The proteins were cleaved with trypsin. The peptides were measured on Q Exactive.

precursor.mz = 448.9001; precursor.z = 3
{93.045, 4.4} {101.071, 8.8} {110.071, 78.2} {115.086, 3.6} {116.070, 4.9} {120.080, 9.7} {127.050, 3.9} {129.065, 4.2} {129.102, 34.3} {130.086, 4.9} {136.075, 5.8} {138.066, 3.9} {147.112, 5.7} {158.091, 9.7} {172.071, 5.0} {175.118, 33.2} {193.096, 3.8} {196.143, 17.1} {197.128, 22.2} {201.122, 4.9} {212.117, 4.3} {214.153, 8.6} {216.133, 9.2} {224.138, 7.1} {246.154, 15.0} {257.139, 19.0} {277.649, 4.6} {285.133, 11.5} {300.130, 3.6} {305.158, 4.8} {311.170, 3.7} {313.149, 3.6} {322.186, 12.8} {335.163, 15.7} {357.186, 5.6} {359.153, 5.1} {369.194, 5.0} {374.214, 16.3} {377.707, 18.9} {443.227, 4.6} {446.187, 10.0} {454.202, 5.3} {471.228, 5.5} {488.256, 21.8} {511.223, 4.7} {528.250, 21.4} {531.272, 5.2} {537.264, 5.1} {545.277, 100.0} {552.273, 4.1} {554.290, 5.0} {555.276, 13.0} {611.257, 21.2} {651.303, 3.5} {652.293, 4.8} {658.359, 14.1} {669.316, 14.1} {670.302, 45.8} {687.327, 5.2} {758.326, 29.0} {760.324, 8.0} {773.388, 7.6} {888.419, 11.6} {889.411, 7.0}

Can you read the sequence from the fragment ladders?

The precursor at m/z 448.9001, charge 3+, has a neutral mass of 1343.678 Da.

y-ion ladder, read starting at the C-terminus, from H2O plus a proton (19.018):
y1 175.118: +156.100 = R
y2 246.154: +71.036 = A
y3 374.214: +128.060 = Q
y4 488.256: +114.042 = N
y5 545.277: +57.021 = G
y6 658.359: +113.082 = L/I
y7 773.388: +115.029 = D
y8 888.419: +115.031 = D
Step from the last y ion to MH+: 456.27 = unidentified residues

Result: [456.27 Da]DDLGNQAR, incomplete where a mass is shown. Leu and Ile weigh the same, so both are written L.

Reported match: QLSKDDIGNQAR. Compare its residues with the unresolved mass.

456.27: QLSK, 456.270 by calculation
Calculated mass 1343.679 Da; observed 1343.678 Da.

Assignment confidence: secure, 99%
Interpreted peaks: 101.071 a1; 158.091 y1-NH3; 172.071 int(GN); 175.118 y1; 201.122 int(LS); 214.153 a2; 216.133 int(SK); 224.138 b2-H2O; 246.154 y2; 277.649 b5-H2O²⁺; 300.130 int(GNQ); 311.170 b3-H2O; 335.163 b6-H2O²⁺; 357.186 y3-NH3; 359.153 int(KDD); 374.214 y3; 443.227 prec-NH3³⁺; 446.187 int(SKDD); 471.228 y4-NH3; 488.256 y4; 528.250 y5-NH3; 545.277 y5; 552.273 y10²⁺; 554.290 b5-H2O; 555.276 b5-NH3; 658.359 y6; 669.316 b6-H2O; 670.302 b6-NH3; 687.327 b6; 773.388 y7; 888.419 y8